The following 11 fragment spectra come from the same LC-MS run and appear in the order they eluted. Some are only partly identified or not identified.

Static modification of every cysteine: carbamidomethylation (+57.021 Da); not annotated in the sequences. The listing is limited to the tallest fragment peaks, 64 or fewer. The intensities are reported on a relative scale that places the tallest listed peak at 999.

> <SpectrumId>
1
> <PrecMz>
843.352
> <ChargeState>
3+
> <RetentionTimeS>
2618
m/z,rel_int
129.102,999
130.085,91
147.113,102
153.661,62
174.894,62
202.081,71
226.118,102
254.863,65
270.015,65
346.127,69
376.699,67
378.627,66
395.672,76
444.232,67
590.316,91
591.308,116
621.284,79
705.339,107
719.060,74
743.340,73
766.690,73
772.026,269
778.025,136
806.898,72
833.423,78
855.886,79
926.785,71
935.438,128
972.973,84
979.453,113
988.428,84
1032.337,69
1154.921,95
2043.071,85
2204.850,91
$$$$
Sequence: KLSSSS[Phospho]EPYEEDEFNDDQSIK picked at isotope +1 15% / KLS[Phospho]SSSEPYEEDEFNDDQSIK picked at isotope +1 10% / KLSSS[Phospho]SEPYEEDEFNDDQSIK picked at isotope +1 10% / KLSS[Phospho]SSEPYEEDEFNDDQSIK picked at isotope +1 10%
These differ only in where the modification sits.
Ions assigned for the first candidate: {"129.102": "y(1)-H2O", "705.339": "y(6)", "147.113": "y(1)", "590.316": "y(5)", "130.085": "y(1)-NH3"}

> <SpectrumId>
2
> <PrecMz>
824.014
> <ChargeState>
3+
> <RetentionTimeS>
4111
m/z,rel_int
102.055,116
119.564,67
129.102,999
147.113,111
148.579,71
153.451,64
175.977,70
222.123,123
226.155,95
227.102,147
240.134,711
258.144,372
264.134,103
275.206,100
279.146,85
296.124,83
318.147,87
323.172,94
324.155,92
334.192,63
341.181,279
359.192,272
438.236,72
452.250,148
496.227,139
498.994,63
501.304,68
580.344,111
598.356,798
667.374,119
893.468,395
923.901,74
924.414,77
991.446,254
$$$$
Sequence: TVECTTWLLCTCMDT[Phospho]GEALK picked at isotope +1 35% / TVECTTWLLCT[Phospho]CMDTGEALK picked at isotope +1 10%
These differ only in where the modification sits.
Ions assigned for the first candidate: {"129.102": "y(1)-H2O", "991.446": "b(8)", "102.055": "immonium E", "147.113": "y(1)"}

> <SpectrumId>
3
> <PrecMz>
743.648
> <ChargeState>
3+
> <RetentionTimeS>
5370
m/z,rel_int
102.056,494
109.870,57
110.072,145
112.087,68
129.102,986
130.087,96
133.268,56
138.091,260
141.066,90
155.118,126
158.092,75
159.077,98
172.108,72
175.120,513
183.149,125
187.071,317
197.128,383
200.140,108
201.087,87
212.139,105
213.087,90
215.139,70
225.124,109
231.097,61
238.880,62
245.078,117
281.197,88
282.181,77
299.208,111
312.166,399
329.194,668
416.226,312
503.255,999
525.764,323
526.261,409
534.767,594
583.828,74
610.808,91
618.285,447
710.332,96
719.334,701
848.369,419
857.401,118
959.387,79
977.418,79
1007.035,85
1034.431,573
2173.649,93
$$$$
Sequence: KAVAEEDNGS[Phospho]IGEETDSSPGR picked at isotope +1 85% / KAVAEEDN[Deamidated]GS[Phospho]IGEETDSSPGR 10%
Either deamidation, or the instrument picked a heavier isotope.
Ions assigned for the first candidate: {"503.255": "y(5)", "719.334": "y(7)", "329.194": "y(3)", "1034.431": "y(10)", "175.120": "y(1)", "102.056": "immonium E", "618.285": "y(6)", "848.369": "y(8)", "312.166": "y(3)-NH3", "187.071": "int. GE", "416.226": "y(4)", "857.401": "b(8)", "245.078": "int. ED", "299.208": "b(3)", "200.140": "b(2)", "159.077": "int. GE-CO", "213.087": "int. ET-H2O", "281.197": "b(3)-H2O", "201.087": "int. AE", "977.418": "y(9)", "282.181": "b(3)-NH3", "158.092": "y(1)-NH3", "112.087": "immonium R-NH3", "231.097": "int. ET"}

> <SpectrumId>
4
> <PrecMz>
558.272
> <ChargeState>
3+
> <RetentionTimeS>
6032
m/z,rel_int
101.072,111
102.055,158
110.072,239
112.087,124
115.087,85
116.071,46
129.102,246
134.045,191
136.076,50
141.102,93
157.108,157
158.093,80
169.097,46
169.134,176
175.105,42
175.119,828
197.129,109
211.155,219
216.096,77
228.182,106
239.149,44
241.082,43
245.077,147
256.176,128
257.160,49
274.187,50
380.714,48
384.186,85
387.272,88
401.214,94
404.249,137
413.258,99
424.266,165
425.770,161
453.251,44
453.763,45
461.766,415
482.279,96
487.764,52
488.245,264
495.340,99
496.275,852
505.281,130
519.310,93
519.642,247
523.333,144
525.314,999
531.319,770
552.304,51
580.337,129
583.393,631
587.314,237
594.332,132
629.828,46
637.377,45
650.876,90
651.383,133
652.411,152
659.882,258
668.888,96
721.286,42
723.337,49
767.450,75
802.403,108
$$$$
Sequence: KTSSVSS[Phospho]ISQVSPER picked at isotope +1 30% / KTSSVS[Phospho]SISQVSPER picked at isotope +1 20% / KTSS[Phospho]VSSISQVSPER picked at isotope +1 15% / KTS[Phospho]SVSSISQVSPER picked at isotope +1 5%
These differ only in where the modification sits.
Ions assigned for the first candidate: {"175.119": "y(1)", "488.245": "y(4)", "587.314": "y(5)", "102.055": "immonium E", "157.108": "y(1)-H2O", "112.087": "immonium R-NH3", "101.072": "immonium Q", "802.403": "y(7)", "401.214": "y(3)", "384.186": "y(3)-NH3", "158.093": "y(1)-NH3"}

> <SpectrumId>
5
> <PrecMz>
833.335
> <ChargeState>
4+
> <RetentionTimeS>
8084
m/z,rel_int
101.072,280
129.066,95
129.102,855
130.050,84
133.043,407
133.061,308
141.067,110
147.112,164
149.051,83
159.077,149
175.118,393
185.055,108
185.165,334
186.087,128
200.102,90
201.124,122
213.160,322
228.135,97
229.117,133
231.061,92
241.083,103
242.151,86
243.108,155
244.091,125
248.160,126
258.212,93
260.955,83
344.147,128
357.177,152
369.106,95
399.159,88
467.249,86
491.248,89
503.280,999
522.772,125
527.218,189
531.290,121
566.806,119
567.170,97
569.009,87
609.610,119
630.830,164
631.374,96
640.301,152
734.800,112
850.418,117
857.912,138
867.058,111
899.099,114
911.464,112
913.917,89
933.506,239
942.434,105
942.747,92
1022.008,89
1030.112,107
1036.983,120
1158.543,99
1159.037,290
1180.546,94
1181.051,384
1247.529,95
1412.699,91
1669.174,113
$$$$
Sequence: GTGS[Phospho]GGQLQDLDCS[Phospho]SSDDEGAAQNSTKPSATK picked at isotope +1 30% / GTGS[Phospho]GGQLQDLDCSS[Phospho]SDDEGAAQNSTKPSATK picked at isotope +1 25% / GTGS[Phospho]GGQLQDLDCSSS[Phospho]DDEGAAQNSTKPSATK picked at isotope +1 25%
These differ only in where the modification sits.
Ions assigned for the first candidate: {"503.280": "y(5)", "129.102": "y(1)-H2O", "133.043": "immonium C(cam)", "101.072": "immonium Q", "933.506": "y(9)", "527.218": "b(7)-H3PO4", "630.830": "y(13)++", "147.112": "y(1)", "243.108": "int. GGQ", "357.177": "int. LQD", "640.301": "b(8)-H3PO4", "159.077": "b(2)", "344.147": "int. DLD", "248.160": "y(2)", "522.772": "y(10)-NH3++", "531.290": "y(10)++", "566.806": "y(11)++", "141.067": "b(2)-H2O", "631.374": "y(6)", "1247.529": "y(24)-H3PO4++", "200.102": "int. GAA", "399.159": "b(6)-H3PO4", "467.249": "y(9)++"}

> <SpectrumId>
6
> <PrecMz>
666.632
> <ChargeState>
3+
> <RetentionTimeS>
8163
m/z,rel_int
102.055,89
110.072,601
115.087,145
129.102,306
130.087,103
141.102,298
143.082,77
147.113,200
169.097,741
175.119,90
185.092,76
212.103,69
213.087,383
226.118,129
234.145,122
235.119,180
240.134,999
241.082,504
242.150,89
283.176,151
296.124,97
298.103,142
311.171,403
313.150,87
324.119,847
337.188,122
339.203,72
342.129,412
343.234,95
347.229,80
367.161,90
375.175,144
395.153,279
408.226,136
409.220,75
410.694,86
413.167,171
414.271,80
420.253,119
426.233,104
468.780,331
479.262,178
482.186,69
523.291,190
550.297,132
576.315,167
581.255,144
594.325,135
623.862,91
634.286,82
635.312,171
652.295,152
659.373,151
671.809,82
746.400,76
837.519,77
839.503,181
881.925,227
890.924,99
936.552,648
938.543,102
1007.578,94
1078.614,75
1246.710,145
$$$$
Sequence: AALQTAPES[Phospho]ADDSPSQLSK picked at isotope +2 45% / AALQTAPESADDS[Phospho]PSQLSK picked at isotope +2 15% / AALQ[Deamidated]T[Phospho]APESADDSPSQLSK picked at isotope +1 10%
Ions assigned for the first candidate: {"129.102": "y(1)-H2O", "147.113": "y(1)", "659.373": "y(6)", "115.087": "a(2)", "234.145": "y(2)", "130.087": "y(1)-NH3", "102.055": "immonium E", "671.809": "y(13)-H3PO4++", "347.229": "y(3)", "143.082": "b(2)", "746.400": "y(7)"}

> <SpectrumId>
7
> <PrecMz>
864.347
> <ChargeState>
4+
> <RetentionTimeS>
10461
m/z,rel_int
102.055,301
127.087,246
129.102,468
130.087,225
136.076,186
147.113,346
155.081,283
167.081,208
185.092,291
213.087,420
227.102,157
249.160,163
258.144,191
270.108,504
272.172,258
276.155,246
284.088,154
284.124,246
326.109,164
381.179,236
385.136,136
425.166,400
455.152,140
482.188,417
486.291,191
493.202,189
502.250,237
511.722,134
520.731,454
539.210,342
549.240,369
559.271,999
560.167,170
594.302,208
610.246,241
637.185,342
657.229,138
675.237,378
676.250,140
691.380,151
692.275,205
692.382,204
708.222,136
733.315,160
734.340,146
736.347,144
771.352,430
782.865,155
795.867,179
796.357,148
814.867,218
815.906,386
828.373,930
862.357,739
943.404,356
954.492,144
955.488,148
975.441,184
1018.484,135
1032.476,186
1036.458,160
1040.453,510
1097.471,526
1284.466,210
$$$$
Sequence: GGGGDMAEPS[Phospho]EAGDAPPDDGPPGELGPDGPDGPEEK picked at isotope +1 90%
Ions assigned: {"559.271": "y(5)", "828.373": "y(8)", "1097.471": "y(11)", "1040.453": "y(10)", "270.108": "int. DGP", "129.102": "y(1)-H2O", "520.731": "y(10)++", "771.352": "y(7)", "213.087": "int. PD", "482.188": "int. PPDDG", "425.166": "int. PPDD", "675.237": "b(8)", "549.240": "y(11)++", "943.404": "y(9)", "147.113": "y(1)", "539.210": "int. PDGPDG", "637.185": "int. PS[Phospho]EAGD", "102.055": "immonium E", "185.092": "int. PD-CO", "155.081": "int. GP", "284.124": "int. DAP", "276.155": "y(2)", "127.087": "int. GP-CO", "502.250": "y(4)", "381.179": "int. DAPP", "130.087": "y(1)-NH3", "258.144": "y(2)-H2O", "795.867": "y(16)++", "326.109": "b(5)-H2O", "1036.458": "y(21)++", "227.102": "int. EP", "657.229": "b(8)-H2O", "385.136": "int. PDDG", "511.722": "y(10)-H2O++"}

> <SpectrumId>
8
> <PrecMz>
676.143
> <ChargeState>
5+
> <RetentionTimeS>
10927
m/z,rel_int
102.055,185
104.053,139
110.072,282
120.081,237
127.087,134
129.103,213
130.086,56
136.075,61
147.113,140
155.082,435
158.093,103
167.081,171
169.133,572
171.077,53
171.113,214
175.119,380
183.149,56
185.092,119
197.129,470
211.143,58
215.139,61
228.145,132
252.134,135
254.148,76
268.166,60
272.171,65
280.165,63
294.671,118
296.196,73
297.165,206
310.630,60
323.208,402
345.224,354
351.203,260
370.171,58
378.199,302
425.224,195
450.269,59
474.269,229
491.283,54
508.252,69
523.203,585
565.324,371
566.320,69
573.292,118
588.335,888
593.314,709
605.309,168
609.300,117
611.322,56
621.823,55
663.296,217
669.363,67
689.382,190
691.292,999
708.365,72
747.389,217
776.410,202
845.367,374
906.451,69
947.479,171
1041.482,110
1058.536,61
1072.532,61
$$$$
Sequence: RAS[Phospho]AGPAPGPVVTAEGLHPSLPSPTGNSTPLGSSK picked at isotope +2 90%
Ions assigned: {"691.292": "b(7)", "588.335": "y(6)", "593.314": "b(7)-H3PO4", "523.203": "b(5)", "169.133": "int. PV-CO", "197.129": "int. PV", "155.082": "int. GP", "845.367": "b(9)", "378.199": "y(4)", "110.072": "immonium H", "351.203": "int. PGPV", "747.389": "b(9)-H3PO4", "663.296": "a(7)", "171.113": "int. GL", "129.103": "y(1)-H2O", "297.165": "b(3)-H3PO4", "776.410": "y(8)", "425.224": "b(5)-H3PO4", "689.382": "y(7)", "102.055": "immonium E", "167.081": "int. PS-H2O", "947.479": "y(10)", "147.113": "y(1)", "252.134": "int. PGP", "127.087": "int. GP-CO", "228.145": "b(2)", "185.092": "int. PS", "573.292": "y(12)++", "294.671": "y(6)++", "1041.482": "b(11)", "254.148": "int. GPV", "296.196": "int. PVV", "1058.536": "y(22)-H2O++", "268.166": "int. PLG", "310.630": "b(6)++", "450.269": "int. PGPVV", "370.171": "int. PTGN", "211.143": "int. LP", "183.149": "int. LP-CO", "130.086": "y(1)-NH3", "491.283": "y(5)"}

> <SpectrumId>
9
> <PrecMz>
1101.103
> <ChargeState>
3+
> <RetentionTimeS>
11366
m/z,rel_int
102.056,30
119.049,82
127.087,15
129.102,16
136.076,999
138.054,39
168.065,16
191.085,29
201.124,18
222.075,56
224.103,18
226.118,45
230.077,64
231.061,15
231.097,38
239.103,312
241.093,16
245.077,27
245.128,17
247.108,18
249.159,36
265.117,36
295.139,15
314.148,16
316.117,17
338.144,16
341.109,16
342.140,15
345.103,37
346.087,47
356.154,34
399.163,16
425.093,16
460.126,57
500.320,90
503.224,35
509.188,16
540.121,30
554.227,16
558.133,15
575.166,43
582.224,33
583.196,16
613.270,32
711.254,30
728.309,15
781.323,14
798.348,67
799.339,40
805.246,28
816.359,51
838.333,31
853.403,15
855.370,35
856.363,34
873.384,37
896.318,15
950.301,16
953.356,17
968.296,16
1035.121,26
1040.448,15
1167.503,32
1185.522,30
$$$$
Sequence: FPSGNQGGAGPSQGSGGGTGGS[Phospho]VYTEDNDDDLYG picked at isotope +1 15% / FPSGNQGGAGPSQGS[Phospho]GGGTGGSVYTEDNDDDLYG picked at isotope +1 15% / FPSGNQGGAGPSQGSGGGTGGSVY[Phospho]TEDNDDDLYG picked at isotope +1 10% / FPSGNQGGAGPSQGSGGGTGGSVYT[Phospho]EDNDDDLYG picked at isotope +1 10%
These differ only in where the modification sits.
Ions assigned for the first candidate: {"136.076": "immonium Y", "239.103": "y(2)", "798.348": "b(9)-H2O", "230.077": "int. DN", "816.359": "b(9)", "346.087": "int. DDD", "226.118": "int. AGP", "799.339": "b(9)-NH3", "231.097": "int. TE", "873.384": "b(10)", "345.103": "int. DND", "265.117": "int. YT", "503.224": "b(5)", "855.370": "b(10)-H2O", "356.154": "int. PSGN", "856.363": "b(10)-NH3", "613.270": "b(6)-H2O", "1167.503": "b(13)-H2O", "1185.522": "b(13)", "102.056": "immonium E", "245.077": "int. ED", "247.108": "int. YT-H2O", "245.128": "b(2)", "314.148": "b(3)-H2O", "509.188": "int. YTED", "231.061": "int. DD", "1040.448": "b(12)-NH3"}

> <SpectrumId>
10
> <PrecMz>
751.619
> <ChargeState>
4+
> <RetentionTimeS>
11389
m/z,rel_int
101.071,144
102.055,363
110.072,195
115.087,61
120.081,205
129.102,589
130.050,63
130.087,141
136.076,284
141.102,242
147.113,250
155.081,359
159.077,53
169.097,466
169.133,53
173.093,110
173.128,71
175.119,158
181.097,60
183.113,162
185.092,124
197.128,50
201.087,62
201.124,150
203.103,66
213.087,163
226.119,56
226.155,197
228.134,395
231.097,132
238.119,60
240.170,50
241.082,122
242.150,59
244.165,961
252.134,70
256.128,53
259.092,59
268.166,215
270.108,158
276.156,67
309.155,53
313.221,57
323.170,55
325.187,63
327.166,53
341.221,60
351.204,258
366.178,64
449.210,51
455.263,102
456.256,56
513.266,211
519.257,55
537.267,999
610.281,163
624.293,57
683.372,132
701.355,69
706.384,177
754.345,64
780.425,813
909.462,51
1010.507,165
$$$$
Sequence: AGVLGGPAT[Phospho]PASGPGPASAEPAVTEPGLGPDPK picked at isotope +1 65% / AGVLGGPATPAS[Phospho]GPGPASAEPAVTEPGLGPDPK picked at isotope +1 15% / AGVLGGPATPASGPGPAS[Phospho]AEPAVTEPGLGPDPK picked at isotope +1 10%
These differ only in where the modification sits.
Ions assigned for the first candidate: {"537.267": "int. PGLGPD", "244.165": "y(2)", "780.425": "y(8)", "129.102": "y(1)-H2O", "228.134": "b(3)", "102.055": "immonium E", "147.113": "y(1)", "268.166": "int. PAV", "513.266": "y(5)", "226.155": "y(2)-H2O", "706.384": "b(9)-H3PO4", "1010.507": "y(10)", "270.108": "int. GPD", "101.071": "a(2)", "130.087": "y(1)-NH3", "683.372": "y(7)", "455.263": "b(6)", "252.134": "int. PGP", "325.187": "int. LGGP", "341.221": "b(4)", "238.119": "int. PAS-H2O", "313.221": "a(4)", "226.119": "int. GPA", "323.170": "int. PGPA", "327.166": "int. PASA", "309.155": "int. GPGP", "256.128": "int. PAS", "909.462": "y(9)"}

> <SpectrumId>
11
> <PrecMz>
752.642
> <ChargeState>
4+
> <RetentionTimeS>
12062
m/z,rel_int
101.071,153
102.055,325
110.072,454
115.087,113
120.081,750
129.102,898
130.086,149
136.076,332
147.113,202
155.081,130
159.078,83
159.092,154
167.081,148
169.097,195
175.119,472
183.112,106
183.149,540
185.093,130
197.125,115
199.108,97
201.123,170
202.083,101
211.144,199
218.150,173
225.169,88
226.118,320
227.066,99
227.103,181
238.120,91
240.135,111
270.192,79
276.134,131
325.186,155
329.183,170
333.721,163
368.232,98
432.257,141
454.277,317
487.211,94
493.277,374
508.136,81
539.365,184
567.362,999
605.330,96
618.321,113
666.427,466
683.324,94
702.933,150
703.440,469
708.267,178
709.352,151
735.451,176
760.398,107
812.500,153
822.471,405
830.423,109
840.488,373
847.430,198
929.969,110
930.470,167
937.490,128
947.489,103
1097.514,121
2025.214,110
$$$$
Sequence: RIPSIVSSPLNS[Phospho]PLDRSGIDITDFQAK picked at isotope +1 80% / RIPSIVSSPLNSPLDRS[Phospho]GIDITDFQAK picked at isotope +1 5%
These differ only in where the modification sits.
Ions assigned for the first candidate: {"567.362": "b(5)", "129.102": "y(1)-H2O", "120.081": "immonium F", "183.149": "int. IP-CO", "175.119": "b(3)-H2O++", "666.427": "b(6)", "493.277": "y(4)", "840.488": "b(8)", "454.277": "b(4)", "147.113": "y(1)", "211.144": "int. IP", "539.365": "a(5)", "735.451": "b(7)-H2O", "218.150": "y(2)", "201.123": "y(2)-NH3", "329.183": "y(3)-NH3", "930.470": "b(25)+++", "333.721": "b(6)++", "325.186": "int. PLN", "101.071": "immonium Q", "812.500": "a(8)", "709.352": "y(6)", "130.086": "y(1)-NH3", "167.081": "int. PS-H2O", "276.134": "int. FQ", "185.093": "int. PS", "929.969": "y(17)-H3PO4++", "368.232": "b(7)-H2O++", "270.192": "b(2)"}

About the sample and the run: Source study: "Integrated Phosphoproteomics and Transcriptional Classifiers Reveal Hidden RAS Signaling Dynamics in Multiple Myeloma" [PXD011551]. In terms of species, the sample is from Homo sapiens. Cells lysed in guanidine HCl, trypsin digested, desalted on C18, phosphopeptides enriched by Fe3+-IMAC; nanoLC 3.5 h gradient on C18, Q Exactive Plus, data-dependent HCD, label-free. The sample: health: multiple myeloma; strain: MM.1S; extract: phosphopeptide enrichment (Fe3+-IMAC). The digestion used trypsin. The measurements used Q Exactive Plus as the mass spectrometer and HCD for fragmentation.